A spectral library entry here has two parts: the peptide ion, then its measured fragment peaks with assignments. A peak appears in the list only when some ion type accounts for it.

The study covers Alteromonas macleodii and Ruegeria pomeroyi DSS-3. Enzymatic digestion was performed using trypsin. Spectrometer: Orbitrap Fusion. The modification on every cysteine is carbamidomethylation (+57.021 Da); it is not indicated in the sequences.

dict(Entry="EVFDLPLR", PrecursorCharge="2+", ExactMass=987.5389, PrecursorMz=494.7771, peaks={158.092: (5, "y1-NH3"), 175.119: (45, "y1"), 183.148: (8, "int. LP-CO"), 201.123: (90, "a2"), 211.107: (10, "b2-H2O"), 211.144: (8, "int. LP"), 229.117: (16, "b2"), 235.107: (10, "int. FD-CO"), 263.102: (34, "int. FD"), 271.176: (6, "y2-NH3"), 288.203: (6, "y2"), 358.176: (7, "b3-H2O"), 367.244: (3, "y3-H2O"), 368.229: (21, "y3-NH3"), 385.255: (79, "y3"), 473.198: (6, "b4-H2O"), 481.317: (5, "y4-NH3"), 498.340: (100, "y4"), 595.354: (4, "y5-H2O"), 613.366: (53, "y5"), 760.434: (52, "y6")})
Confidence: 0.99

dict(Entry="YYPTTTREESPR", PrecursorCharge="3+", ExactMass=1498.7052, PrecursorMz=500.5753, peaks={171.113: (5, "int. PT-CO"), 175.119: (6, "y1"), 181.097: (1, "int. PT-H2O"), 199.108: (3, "int. PT"), 255.145: (4, "y2-NH3"), 272.171: (3, "y2"), 299.139: (44, "a2"), 327.133: (3, "b2"), 359.203: (8, "y3"), 391.866: (12, "y10³⁺"), 437.722: (3, "y7²⁺"), 488.246: (15, "y4"), 529.765: (2, "y9-H2O²⁺"), 538.770: (27, "y9²⁺"), 578.291: (9, "y10-H2O²⁺"), 578.788: (11, "y10-NH3²⁺"), 587.296: (100, "y10²⁺"), 617.288: (3, "y5"), 668.827: (4, "y11²⁺"), 686.346: (1, "int. PTTTRE"), 857.409: (2, "y7-NH3"), 958.458: (4, "y8-NH3"), 1059.505: (4, "y9-NH3")})
Confidence: 0.99

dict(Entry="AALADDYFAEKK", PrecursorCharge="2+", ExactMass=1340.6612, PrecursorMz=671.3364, peaks={256.165: (82, "b3"), 275.208: (46, "y2"), 300.155: (14, "int. LAD"), 302.098: (17, "int. ADD"), 386.240: (17, "y3-H2O"), 394.124: (30, "int. DDY"), 404.251: (18, "y3"), 475.287: (32, "y4"), 543.758: (17, "y9²⁺"), 600.302: (17, "y10²⁺"), 622.355: (27, "y5"), 785.420: (34, "y6"), 900.445: (29, "y7"), 1015.471: (75, "y8"), 1086.509: (100, "y9"), 1199.591: (23, "y10")})
Confidence: 0.99